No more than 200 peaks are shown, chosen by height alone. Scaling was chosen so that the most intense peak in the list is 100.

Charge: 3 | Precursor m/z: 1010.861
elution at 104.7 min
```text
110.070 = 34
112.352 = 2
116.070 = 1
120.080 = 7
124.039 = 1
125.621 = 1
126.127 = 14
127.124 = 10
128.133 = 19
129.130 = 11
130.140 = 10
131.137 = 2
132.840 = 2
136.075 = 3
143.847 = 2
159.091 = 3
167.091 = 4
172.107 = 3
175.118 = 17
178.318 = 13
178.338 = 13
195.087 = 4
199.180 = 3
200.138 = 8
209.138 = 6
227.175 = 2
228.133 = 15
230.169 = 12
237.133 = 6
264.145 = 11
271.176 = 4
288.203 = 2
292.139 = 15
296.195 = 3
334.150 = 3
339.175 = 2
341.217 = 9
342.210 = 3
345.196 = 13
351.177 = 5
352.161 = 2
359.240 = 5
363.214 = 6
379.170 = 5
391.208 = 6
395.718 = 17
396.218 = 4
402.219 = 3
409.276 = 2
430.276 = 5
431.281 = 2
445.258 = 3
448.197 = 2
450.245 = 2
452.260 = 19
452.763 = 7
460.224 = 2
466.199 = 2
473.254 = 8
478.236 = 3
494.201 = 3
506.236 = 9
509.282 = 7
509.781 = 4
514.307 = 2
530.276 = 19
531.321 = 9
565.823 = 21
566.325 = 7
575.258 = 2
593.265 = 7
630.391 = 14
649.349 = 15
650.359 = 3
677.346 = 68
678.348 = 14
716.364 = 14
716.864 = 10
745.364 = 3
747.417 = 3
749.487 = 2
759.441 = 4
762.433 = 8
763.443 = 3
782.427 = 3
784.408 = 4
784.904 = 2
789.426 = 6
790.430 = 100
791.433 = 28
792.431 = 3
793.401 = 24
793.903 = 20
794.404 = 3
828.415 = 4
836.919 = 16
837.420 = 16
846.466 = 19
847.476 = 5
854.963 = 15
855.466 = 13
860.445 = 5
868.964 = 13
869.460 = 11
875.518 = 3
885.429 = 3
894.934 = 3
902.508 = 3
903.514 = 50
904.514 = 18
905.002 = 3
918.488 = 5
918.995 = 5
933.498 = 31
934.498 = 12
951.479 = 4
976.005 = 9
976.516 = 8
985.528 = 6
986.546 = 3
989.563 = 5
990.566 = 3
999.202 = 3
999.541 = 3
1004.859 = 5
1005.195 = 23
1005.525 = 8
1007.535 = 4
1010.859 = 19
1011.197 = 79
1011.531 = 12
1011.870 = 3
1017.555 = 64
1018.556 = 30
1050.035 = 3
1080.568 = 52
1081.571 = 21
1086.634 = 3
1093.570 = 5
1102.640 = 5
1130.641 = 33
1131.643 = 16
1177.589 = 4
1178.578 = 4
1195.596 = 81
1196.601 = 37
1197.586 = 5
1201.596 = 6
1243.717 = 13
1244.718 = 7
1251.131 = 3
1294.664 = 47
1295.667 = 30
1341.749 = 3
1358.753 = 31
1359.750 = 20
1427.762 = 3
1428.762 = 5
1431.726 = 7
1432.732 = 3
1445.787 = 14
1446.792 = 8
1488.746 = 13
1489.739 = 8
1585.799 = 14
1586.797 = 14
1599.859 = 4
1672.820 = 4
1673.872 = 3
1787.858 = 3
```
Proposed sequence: (+229.16)-DGAGFLINLIDSPGHVDFSSEVTAALR
Posterior probability: 99%
Intensity explained: 79% | Protein: Elongation factor 2 (EEF2, P13639) | Observed mass: 3029.561 Da
Peak labels: 175.118 -> y1 +R, 288.203 -> y2 +L, 359.240 -> y3 +A, 430.276 -> y4 +A, 531.321 -> y5 +T, 630.391 -> y6 +V, 759.441 -> y7 +E, 846.466 -> y8 +S, 933.498 -> y9 +S, 1080.568 -> y10 +F, 1195.596 -> y11 +D, 1294.664 -> y12 +V, 1431.726 -> y13 +H, 716.364 -> y13++, 1488.746 -> y14 +G, 1585.799 -> y15 +P, 793.401 -> y15++, 1672.820 -> y16 +S, 836.919 -> y16++, 1787.858 -> y17 +D, 345.196 -> b1 +(+229.16)-D, 402.219 -> b2 +G, 473.254 -> b3 +A, 530.276 -> b4 +G, 677.346 -> b5 +F, 790.430 -> b6 +L, 903.514 -> b7 +I, 1017.555 -> b8 +N, 1130.641 -> b9 +L, 1243.717 -> b10 +I, 1358.753 -> b11 +D, 1445.787 -> b12 +S, 1599.859 -> b14 +PG, 868.964 -> b15++ +H, 918.488 -> b16++ +V, 976.005 -> b17++ +D, 271.176 -> y2-NH3, 342.210 -> y3-NH3, 1177.589 -> y11-H2O, 1178.578 -> y11-NH3, 828.415 -> y16-NH3++, 885.429 -> y17-H2O++, 1427.762 -> b12-H2O, 860.445 -> b15-NH3++, 445.258 -> a3, 649.349 -> a5, 762.433 -> a6, 875.518 -> a7, 989.563 -> a8, 1102.640 -> a9, 1004.859 -> prec-H2O+++, 1005.195 -> prec-NH3+++, 1010.859 -> prec+++, 167.091 -> int(GH-CO), 195.087 -> int(GH), 199.180 -> int(LI-CO), 200.138 -> int(IN-CO), 209.138 -> int(HV-CO), 227.175 -> int(LI), 228.133 -> int(IN), 237.133 -> int(HV), 292.139 -> int(PGH), 341.217 -> int(LIN), 352.161 -> int(HVD), 379.170 -> int(SPGH), 391.208 -> int(PGHV), 506.236 -> int(PGHVD), 110.070 -> Imm-H, 120.080 -> Imm-F, 230.169 -> tag ion, 126.127 -> reporter, 127.124 -> reporter, 128.133 -> reporter, 129.130 -> reporter, 130.140 -> reporter, 131.137 -> reporter, 431.281 -> y4 isotope, 650.359 -> a5 isotope, 678.348 -> b5 isotope, 716.864 -> y13++ isotope, 791.433 -> b6 isotope, 792.431 -> b6 2nd isotope, 793.903 -> y15++ isotope, 794.404 -> y15++ 2nd isotope, 837.420 -> y16++ isotope, 847.476 -> y8 isotope, 869.460 -> b15++ isotope, 904.514 -> b7 isotope, 918.995 -> b16++ isotope, 934.498 -> y9 isotope, 990.566 -> a8 isotope, 1005.525 -> prec-NH3+++ isotope, 1018.556 -> b8 isotope, 1081.571 -> y10 isotope, 1131.643 -> b9 isotope, 1196.601 -> y11 isotope, 1244.718 -> b10 isotope, 1295.667 -> y12 isotope, 1359.750 -> b11 isotope, 1428.762 -> b12-H2O isotope, 1432.732 -> y13 isotope, 1446.792 -> b12 isotope, 1489.739 -> y14 isotope, 1586.797 -> y15 isotope

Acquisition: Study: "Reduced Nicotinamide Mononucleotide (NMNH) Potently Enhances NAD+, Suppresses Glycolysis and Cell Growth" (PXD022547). The sample was obtained from Homo sapiens. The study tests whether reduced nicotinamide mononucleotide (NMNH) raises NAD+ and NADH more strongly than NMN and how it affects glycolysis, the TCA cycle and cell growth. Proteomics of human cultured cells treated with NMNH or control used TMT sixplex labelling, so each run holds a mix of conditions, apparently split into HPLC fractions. The sample: material: cultured cells. Digestion of the proteins employed trypsin. Tandem mass spectra were obtained on Orbitrap Fusion Lumos by means of HCD fragmentation.